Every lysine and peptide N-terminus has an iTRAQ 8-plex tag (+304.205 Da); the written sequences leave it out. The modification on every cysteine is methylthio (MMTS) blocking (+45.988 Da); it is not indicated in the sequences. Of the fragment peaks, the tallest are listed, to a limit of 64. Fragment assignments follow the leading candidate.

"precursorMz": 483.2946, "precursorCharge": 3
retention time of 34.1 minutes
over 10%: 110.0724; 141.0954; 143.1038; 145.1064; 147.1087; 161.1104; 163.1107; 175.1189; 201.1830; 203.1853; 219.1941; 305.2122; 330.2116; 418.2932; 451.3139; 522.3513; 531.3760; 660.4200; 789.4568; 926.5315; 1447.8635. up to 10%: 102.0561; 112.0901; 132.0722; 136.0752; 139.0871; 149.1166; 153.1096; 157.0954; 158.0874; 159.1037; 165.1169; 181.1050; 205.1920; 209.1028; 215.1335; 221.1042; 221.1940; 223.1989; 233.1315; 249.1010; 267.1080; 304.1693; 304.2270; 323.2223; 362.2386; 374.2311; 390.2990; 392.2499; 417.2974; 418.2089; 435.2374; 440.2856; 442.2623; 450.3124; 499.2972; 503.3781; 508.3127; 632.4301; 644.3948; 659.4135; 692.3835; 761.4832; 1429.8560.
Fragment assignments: 110.0724 (imm. H), 181.1050 (HA-CO internal), 209.1028 (HA internal), 267.1080 (EH internal), 305.2122 (intact tag), 330.2116 (y3^2), 390.2990 (a1), 418.2932 (b1), 451.3139 (y1), 503.3781 (a2), 522.3513 (y2), 531.3760 (b2), 632.4301 (a3), 659.4135 (y3), 660.4200 (b3), 789.4568 (b4), 926.5315 (b5), 1447.8635 (prec)
First choice: LLEEHAK (0.99)
Formula: C51[13C]14H110N16[15N]2O18; Precursor mass error: -2.5 ppm; Explained intensity: 56%; Protein match: B-cell receptor-associated protein 31 (BCAP31, P51572); Species: Homo sapiens; Order not shown by the fragments: none

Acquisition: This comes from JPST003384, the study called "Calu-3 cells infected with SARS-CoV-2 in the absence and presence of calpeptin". organism=Homo sapiens. Conditions of this sample: strain: Calu-3; material: cells. Protein digestion was performed with trypsin. The instrument was TripleTOF 5600.